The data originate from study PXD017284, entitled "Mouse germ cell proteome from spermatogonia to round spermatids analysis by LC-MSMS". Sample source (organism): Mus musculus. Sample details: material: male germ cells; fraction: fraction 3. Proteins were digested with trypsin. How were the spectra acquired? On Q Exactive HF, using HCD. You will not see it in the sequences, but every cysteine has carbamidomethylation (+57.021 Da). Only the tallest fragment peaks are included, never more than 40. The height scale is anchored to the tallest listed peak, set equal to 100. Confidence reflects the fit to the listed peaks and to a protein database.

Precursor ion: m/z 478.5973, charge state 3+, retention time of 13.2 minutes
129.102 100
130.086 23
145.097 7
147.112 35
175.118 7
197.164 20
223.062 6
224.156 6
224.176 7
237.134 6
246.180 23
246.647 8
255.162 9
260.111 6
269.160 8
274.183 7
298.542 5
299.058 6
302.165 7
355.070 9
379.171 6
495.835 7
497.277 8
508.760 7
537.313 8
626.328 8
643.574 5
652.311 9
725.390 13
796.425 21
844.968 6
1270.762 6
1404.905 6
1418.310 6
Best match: KLASHTAVENHVK
Confidence: secure
Calculated mass: 1432.7787 Da | Precursor mass error: -6.0 ppm | Intensity explained: 62% | Order not shown by the fragments: K1-H5, N10-H11
Peak identities: [(129.102, "y1-H2O"), (130.086, "y1-NH3"), (147.112, "y1"), (224.176, "b2-H2O"), (246.180, "y2"), (269.160, "b5++"), (497.277, "y4"), (508.760, "y9-H2O++"), (537.313, "b5"), (626.328, "y5"), (725.390, "y6"), (796.425, "y7")]